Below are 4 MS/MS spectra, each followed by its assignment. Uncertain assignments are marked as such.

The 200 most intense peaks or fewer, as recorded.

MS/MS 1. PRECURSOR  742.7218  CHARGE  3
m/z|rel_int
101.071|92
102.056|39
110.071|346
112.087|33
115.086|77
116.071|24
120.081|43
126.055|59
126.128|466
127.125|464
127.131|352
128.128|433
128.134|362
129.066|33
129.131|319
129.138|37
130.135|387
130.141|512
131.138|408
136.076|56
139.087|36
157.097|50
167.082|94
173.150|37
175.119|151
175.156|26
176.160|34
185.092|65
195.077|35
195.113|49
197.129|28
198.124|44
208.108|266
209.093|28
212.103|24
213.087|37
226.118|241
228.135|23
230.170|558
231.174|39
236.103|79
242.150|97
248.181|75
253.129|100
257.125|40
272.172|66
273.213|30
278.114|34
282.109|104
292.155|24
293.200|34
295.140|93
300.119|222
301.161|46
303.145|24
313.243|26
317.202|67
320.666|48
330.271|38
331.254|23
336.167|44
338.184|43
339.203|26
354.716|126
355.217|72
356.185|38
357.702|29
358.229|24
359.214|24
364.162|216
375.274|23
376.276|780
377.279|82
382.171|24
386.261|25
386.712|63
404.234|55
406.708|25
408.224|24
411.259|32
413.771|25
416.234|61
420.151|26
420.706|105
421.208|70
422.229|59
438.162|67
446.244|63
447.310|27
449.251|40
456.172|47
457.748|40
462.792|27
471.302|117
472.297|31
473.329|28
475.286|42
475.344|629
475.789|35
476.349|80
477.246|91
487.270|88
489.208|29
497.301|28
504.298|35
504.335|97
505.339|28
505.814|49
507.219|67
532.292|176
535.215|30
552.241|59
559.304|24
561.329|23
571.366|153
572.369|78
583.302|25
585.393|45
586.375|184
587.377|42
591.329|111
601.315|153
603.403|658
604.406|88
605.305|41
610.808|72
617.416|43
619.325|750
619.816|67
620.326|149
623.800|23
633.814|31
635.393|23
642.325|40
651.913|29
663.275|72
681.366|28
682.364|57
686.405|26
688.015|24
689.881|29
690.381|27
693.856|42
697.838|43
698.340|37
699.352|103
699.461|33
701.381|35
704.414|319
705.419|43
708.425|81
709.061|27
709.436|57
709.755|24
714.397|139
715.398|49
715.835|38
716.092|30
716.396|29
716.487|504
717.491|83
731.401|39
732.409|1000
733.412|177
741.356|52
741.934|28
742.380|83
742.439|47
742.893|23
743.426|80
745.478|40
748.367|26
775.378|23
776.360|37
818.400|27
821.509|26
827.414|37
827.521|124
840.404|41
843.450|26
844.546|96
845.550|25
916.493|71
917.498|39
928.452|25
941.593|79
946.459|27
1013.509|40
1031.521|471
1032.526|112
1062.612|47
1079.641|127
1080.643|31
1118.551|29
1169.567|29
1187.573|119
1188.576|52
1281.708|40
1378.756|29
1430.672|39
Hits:
1. (tmt)-SSQSLPSDSS(ph)PQLQVK(tmt) (95%)
Annotation: imm Q = 101.071, reporter ion = 126.128, reporter ion = 127.125, reporter ion = 127.131, reporter ion = 128.128, reporter ion = 128.134, reporter ion = 129.131, reporter ion = 129.138, reporter ion = 130.135, reporter ion = 130.141, reporter ion = 131.138, int. PS-CO = 157.097, int. PS-H2O = 167.082, int. PS = 185.092, int. PQ-CO = 198.124, int. PQ = 226.118, int. QV = 228.135, intact tag = 230.170, intact tag iso1 = 231.174, int. QL = 242.150, int. PSD-H2O = 282.109, int. PSD = 300.119, b1 = 317.202, int. PQL = 339.203, y1 = 376.276, y1 iso1 = 377.279, b2 = 404.234, y6-NH3(2+) = 462.792, y6(2+) = 471.302, y2 = 475.344, y2 iso1 = 476.349, a3 = 504.298, y7-H3PO4(2+) = 505.814, b3 = 532.292, y3-H2O = 585.393, y3-NH3 = 586.375, y3-NH3 iso1 = 587.377, a4 = 591.329, b4-H2O = 601.315, y3 = 603.403, y3 iso1 = 604.406, b4 = 619.325, b4 iso1 = 620.326, y10(2+) = 699.352, y4-NH3 = 699.461, a5 = 704.414, a5 iso1 = 705.419, b5-H2O = 714.397, b5-H2O iso1 = 715.398, b5-H2O iso2 = 716.396, y4 = 716.487, y4 iso1 = 717.491, b5 = 732.409, b5 iso1 = 733.412, y5-NH3 = 827.521, y5 = 844.546, y5 iso1 = 845.550, b7 = 916.493, b7 iso1 = 917.498, y6 = 941.593, b8-H2O = 1013.509, b8 = 1031.521, b8 iso1 = 1032.526, b9 = 1118.551, b10-H3PO4 = 1187.573, b10-H3PO4 iso1 = 1188.576

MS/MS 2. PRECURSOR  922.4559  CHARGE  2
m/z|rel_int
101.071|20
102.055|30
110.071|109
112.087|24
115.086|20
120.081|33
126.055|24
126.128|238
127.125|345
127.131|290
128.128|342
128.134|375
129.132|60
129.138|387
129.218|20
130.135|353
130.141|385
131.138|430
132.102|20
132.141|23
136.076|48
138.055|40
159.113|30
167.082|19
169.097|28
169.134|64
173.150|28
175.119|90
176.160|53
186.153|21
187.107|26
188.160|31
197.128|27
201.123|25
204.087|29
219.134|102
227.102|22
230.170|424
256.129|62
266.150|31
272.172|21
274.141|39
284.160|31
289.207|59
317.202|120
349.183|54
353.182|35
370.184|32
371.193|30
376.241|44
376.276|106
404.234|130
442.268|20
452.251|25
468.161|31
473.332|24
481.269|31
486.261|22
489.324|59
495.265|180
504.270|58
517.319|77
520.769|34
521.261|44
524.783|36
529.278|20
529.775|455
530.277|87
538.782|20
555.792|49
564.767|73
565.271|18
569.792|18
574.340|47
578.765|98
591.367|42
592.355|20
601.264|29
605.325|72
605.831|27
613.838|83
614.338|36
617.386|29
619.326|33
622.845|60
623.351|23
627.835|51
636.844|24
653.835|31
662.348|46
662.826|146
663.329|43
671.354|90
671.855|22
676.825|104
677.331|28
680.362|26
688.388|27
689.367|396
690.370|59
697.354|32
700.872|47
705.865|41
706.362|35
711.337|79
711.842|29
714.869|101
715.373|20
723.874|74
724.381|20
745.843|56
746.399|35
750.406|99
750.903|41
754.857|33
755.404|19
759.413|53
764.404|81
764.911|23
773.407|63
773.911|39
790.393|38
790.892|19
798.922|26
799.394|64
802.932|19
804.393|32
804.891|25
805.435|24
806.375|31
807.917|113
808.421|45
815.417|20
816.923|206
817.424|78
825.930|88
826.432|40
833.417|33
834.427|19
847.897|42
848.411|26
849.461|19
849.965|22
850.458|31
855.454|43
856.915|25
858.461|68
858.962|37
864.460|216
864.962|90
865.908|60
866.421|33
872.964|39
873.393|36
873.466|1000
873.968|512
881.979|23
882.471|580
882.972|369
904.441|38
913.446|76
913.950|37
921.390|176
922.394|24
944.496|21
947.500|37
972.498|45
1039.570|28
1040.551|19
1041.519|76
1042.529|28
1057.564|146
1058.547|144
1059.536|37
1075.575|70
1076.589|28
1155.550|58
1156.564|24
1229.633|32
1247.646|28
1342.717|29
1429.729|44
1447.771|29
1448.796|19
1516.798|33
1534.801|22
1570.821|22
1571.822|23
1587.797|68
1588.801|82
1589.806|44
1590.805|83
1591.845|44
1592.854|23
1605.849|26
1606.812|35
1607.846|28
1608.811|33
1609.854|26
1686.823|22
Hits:
1. (tmt)-SSLGDGSRS(ph)PVSSVSL (99%)
Annotation: imm R-NH3 = 112.087, reporter ion = 126.128, reporter ion = 127.125, reporter ion = 127.131, reporter ion = 128.128, reporter ion = 128.134, reporter ion = 129.132, reporter ion = 129.138, reporter ion = 130.135, reporter ion = 130.141, reporter ion = 131.138, y1 = 132.102, reporter ion iso1 = 132.141, int. VS-CO = 159.113, int. VS-H2O = 169.097, int. PV-CO = 169.134, int. VS = 187.107, int. PV = 197.128, y2-H2O = 201.123, y2 = 219.134, intact tag = 230.170, int. VSS-H2O = 256.129, int. PVS-H2O = 266.150, int. VSS = 274.141, int. PVS = 284.160, a1 = 289.207, b1 = 317.202, int. PVSS = 371.193, a2 = 376.241, b2 = 404.234, int. GSRS(ph) = 468.161, b8-H2O(2+) = 486.261, a3 = 489.324, b8(2+) = 495.265, b3 = 517.319, b9-H3PO4(2+) = 529.775, b9-H3PO4(2+) iso1 = 530.277, b4 = 574.340, b9(2+) = 578.765, b11-H3PO4(2+) = 627.835, b5-H2O = 671.354, b11(2+) = 676.825, b11(2+) iso1 = 677.331, y7 = 688.388, b5 = 689.367, b5 iso1 = 690.370, b12-H2O(2+) = 711.337, b12-H2O(2+) iso1 = 711.842, b13-H3PO4(2+) = 714.869, b13-H3PO4(2+) iso1 = 715.373, b13-H2O(2+) = 754.857, b14-H3PO4(2+) = 764.404, b14-H3PO4(2+) iso1 = 764.911, b14-H2O(2+) = 804.393, b14-H2O(2+) iso1 = 804.891, b15-H3PO4(2+) = 807.917, b15-H3PO4(2+) iso1 = 808.421, b7-H2O = 815.417, b7 = 833.417, b7 iso1 = 834.427, b15-H2O(2+) = 847.897, b15(2+) = 856.915, parent-H3PO4(2+) = 873.466, parent-H3PO4(2+) iso1 = 873.968, parent-H2O(2+) = 913.446, parent-H2O(2+) iso1 = 913.950, b8-NH3 = 972.498, y11-H3PO4 = 1057.564, b9-H3PO4 = 1058.547, y11 = 1155.550, y11 iso1 = 1156.564, y15-H3PO4 = 1429.729

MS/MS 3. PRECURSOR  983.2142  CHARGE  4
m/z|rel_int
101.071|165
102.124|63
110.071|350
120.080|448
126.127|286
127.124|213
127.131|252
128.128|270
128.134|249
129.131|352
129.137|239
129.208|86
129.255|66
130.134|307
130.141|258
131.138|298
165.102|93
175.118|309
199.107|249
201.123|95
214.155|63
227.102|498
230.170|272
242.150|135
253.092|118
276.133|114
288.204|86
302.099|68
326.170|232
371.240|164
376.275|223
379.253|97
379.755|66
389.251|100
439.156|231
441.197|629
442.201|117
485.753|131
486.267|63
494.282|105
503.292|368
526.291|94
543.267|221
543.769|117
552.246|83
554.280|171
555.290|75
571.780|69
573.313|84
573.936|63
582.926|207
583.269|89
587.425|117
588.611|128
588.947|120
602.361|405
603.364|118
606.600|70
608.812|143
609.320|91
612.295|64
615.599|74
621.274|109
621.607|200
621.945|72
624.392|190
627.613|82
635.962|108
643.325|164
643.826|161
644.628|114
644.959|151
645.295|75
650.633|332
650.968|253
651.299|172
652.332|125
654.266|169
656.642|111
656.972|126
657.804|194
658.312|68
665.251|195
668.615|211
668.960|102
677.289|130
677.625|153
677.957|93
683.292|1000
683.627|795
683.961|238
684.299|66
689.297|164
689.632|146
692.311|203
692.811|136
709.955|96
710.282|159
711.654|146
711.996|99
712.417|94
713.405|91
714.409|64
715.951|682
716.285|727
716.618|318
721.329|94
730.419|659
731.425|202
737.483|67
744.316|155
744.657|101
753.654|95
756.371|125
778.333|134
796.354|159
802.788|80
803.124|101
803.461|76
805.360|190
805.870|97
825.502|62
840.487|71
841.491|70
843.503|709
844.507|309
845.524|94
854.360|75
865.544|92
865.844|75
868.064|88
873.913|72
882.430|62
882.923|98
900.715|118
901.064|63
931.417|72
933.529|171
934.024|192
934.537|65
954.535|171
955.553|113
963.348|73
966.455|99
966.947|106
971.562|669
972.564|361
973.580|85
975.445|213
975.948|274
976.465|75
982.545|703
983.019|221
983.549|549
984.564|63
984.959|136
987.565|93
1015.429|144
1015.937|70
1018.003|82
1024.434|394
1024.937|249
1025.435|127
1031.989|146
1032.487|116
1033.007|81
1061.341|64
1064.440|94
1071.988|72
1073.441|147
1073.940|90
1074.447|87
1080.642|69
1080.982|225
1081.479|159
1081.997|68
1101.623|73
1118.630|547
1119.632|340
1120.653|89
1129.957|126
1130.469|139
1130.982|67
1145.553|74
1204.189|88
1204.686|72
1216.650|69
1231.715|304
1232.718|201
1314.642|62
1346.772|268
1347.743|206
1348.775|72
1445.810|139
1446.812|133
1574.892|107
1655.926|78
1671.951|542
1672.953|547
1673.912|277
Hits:
1. (tmt)-K(tmt)TS(ph)DDGGDS(ph)PEHDADIPEVDLFQLQVNTLR (70%)
2. (tmt)-K(tmt)T(ph)SDDGGDS(ph)PEHDADIPEVDLFQLQVNTLR (30%)
The site of the modification is ambiguous.
Annotation, assuming the first: imm Q = 101.071, imm H = 110.071, imm F = 120.080, reporter ion = 126.127, reporter ion = 127.124, reporter ion = 127.131, reporter ion = 128.128, reporter ion = 128.134, reporter ion = 129.131, reporter ion = 129.137, reporter ion = 130.134, reporter ion = 130.141, reporter ion = 131.138, y1 = 175.118, int. PE-CO = 199.107, int. QL-CO = 214.155, int. PE = 227.102, intact tag = 230.170, int. QL = 242.150, int. HD = 253.092, int. FQ = 276.133, y2 = 288.204, int. DAD = 302.099, int. DIP = 326.170, y3-H2O = 371.240, b3-H3PO4(2+) = 379.253, b3-H3PO4(2+) iso1 = 379.755, y3 = 389.251, int. HDAD = 439.156, int. PEVD = 441.197, int. PEVD iso1 = 442.201, b4(2+) = 485.753, y4-NH3 = 486.267, b5-H3PO4(2+) = 494.282, y4 = 503.292, b5(2+) = 543.267, b5(2+) iso1 = 543.769, int. PEVDL = 554.280, b6(2+) = 571.780, b1 = 587.425, y5 = 602.361, y5 iso1 = 603.364, b8-H3PO4(2+) = 608.812, b8(2+) = 657.804, b8(2+) iso1 = 658.312, int. PEHDAD = 665.251, b9-H3PO4(2+) = 692.311, b9-H3PO4(2+) iso1 = 692.811, b15(3+) = 715.951, b15(3+) iso1 = 716.285, b15(3+) iso2 = 716.618, y6 = 730.419, y6 iso1 = 731.425, b11-H3PO4(2+) = 805.360, y7 = 843.503, y7 iso1 = 844.507, y8-NH3 = 954.535, y8 = 971.562, y8 iso1 = 972.564, b15-H3PO4(2+) = 1024.434, b15-H3PO4(2+) iso1 = 1024.937, b15-H3PO4(2+) iso2 = 1025.435, b16-H3PO4(2+) = 1080.982, b16-H3PO4(2+) iso1 = 1081.479, y9 = 1118.630, y9 iso1 = 1119.632, b16(2+) = 1129.957, b16(2+) iso1 = 1130.469, y10 = 1231.715, y10 iso1 = 1232.718, y12 = 1445.810, y12 iso1 = 1446.812

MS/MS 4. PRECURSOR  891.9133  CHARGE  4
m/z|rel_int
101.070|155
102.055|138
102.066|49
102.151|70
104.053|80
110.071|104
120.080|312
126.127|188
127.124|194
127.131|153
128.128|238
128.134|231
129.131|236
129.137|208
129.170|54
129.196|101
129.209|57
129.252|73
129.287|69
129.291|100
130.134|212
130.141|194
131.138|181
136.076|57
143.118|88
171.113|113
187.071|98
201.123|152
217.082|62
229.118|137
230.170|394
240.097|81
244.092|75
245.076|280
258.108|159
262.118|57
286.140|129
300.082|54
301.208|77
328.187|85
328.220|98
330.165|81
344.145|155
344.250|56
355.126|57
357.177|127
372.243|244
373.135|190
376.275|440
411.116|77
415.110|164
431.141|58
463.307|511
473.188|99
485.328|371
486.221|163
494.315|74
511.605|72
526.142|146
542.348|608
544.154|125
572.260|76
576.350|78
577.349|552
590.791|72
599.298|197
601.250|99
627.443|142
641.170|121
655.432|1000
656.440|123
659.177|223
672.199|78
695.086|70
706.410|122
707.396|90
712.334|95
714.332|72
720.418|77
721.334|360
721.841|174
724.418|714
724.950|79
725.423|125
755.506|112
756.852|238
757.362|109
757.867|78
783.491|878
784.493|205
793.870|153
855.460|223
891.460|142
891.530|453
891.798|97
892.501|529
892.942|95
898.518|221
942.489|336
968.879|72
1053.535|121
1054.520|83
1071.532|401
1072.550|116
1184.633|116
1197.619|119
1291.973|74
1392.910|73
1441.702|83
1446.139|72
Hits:
1. (tmt)-AALGLQDS(ph)DDEDAAVDIDEQIESMFNSK(tmt) (99%)
Annotation: imm Q = 101.070, imm E = 102.055, imm M = 104.053, imm F = 120.080, reporter ion = 126.127, reporter ion = 127.124, reporter ion = 127.131, reporter ion = 128.128, reporter ion = 128.134, reporter ion = 129.131, reporter ion = 129.137, reporter ion = 130.134, reporter ion = 130.141, reporter ion = 131.138, int. LG-CO = 143.118, int. LG = 171.113, int. DA = 187.071, int. DI-CO = 201.123, int. ES = 217.082, int. DI = 229.118, intact tag = 230.170, int. EQ-H2O = 240.097, int. QD = 244.092, int. DE = 245.076, int. EQ = 258.108, int. FN = 262.118, int. AVD = 286.140, b1 = 301.208, int. VDI = 328.187, int. IES = 330.165, int. DID = 344.145, a2 = 344.250, int. DEQ-H2O = 355.126, int. LQD = 357.177, b2 = 372.243, int. DEQ = 373.135, y1 = 376.275, int. DEDA = 431.141, y2 = 463.307, int. DIDE = 473.188, b3 = 485.328, int. IDEQ = 486.221, b4 = 542.348, y3 = 577.349, b5 = 655.432, b5 iso1 = 656.440, y4-H2O = 706.410, y4-NH3 = 707.396, y4 = 724.418, y4 iso1 = 725.423, b6 = 783.491, b6 iso1 = 784.493, y5 = 855.460, b7 = 898.518, y6 = 942.489, y7 = 1071.532

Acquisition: Derived from Rattus norvegicus. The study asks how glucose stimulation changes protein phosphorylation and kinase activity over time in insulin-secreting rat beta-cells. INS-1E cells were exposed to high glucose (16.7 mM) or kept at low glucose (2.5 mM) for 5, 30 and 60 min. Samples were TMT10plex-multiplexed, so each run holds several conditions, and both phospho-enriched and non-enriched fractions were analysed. Digestion of the proteins employed trypsin. The instrument was LTQ Orbitrap Elite.